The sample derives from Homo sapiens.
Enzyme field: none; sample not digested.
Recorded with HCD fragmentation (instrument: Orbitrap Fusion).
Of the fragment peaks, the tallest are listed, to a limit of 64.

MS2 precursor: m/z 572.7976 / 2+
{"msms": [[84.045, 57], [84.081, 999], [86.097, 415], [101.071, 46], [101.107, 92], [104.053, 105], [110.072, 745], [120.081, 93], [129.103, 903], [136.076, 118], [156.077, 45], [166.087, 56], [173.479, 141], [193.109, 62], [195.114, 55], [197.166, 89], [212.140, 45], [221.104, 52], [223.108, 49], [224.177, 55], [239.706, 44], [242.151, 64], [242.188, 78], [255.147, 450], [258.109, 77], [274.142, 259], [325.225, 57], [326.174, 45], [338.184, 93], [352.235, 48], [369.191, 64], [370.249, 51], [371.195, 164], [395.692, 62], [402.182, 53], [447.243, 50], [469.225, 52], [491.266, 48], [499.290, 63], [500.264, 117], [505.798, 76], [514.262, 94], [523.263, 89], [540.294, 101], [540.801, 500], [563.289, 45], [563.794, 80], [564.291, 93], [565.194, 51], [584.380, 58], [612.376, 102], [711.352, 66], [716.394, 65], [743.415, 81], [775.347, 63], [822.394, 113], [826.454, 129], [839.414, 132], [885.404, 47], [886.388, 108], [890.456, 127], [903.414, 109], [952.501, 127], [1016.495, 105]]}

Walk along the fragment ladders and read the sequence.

Given a precursor m/z of 572.7976 and a charge of 2+, the neutral mass equals 1143.581 Da.

Start at 19.018 (water plus a proton) and follow the y series from the C-terminus:
y2 255.147: +236.129 = a gap that fits H + V (order open)
y3 402.182: +147.035 = M(+15.99)
y(n) 775.347: +373.165 = residues not identified by this step
y(n) 903.414: +128.067 = Q
y(n) 1016.495: +113.081 = L/I
Taking the last y ion from MH+ leaves 128.09 = K

Here is the b series, read from the N-terminus and starting from a proton (1.007):
b2 242.188: +241.181 = a gap that fits K + L/I (order open)
b3 370.249: +128.061 = Q
b4 499.290: +129.041 = E
b5 612.376: +113.086 = L/I
b6 743.415: +131.039 = M
b7 890.456: +147.041 = M(+15.99)
What remains between the final b ion and the whole peptide (MH+, less water)? 236.12 = a gap that fits H + V (order open)

That gives KLQELMM[+15.9949][gap 236.129]; these steps do not settle the rest. L stands for leucine or isoleucine, which have the same mass.

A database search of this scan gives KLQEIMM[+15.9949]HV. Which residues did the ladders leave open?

The gap of 236.129 is HV, calculated 236.127.
Total: 1143.578 Da calculated, 1143.581 Da from the precursor.

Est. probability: 0.98
Marked peaks: y2 = 255.147, y3 = 402.182, y6 = 775.347, y7 = 903.414, y8 = 1016.495, b2 = 242.188, b3 = 370.249, b4 = 499.290, b5 = 612.376, b6 = 743.415, b7 = 890.456, b8^2+ = 514.262, y3-CH4SO = 338.184, y4-CH4SO = 469.225, y6-CH4SO = 711.352, y7-CH4SO = 839.414, y7-H2O = 885.404, y7-NH3 = 886.388, y8-CH4SO = 952.501, b2-H2O = 224.177, b3-H2O = 352.235, b7-CH4SO = 826.454, a1 = 101.107, a5 = 584.380, precursor-CH4SO^2+ = 540.801, precursor-H2O^2+ = 563.794, precursor-NH3^2+ = 564.291, int LQE = 371.195, immonium E-H2O = 84.045, immonium K-NH3 = 84.081, immonium L/I = 86.097, immonium Q = 101.071, immonium M = 104.053, immonium H = 110.072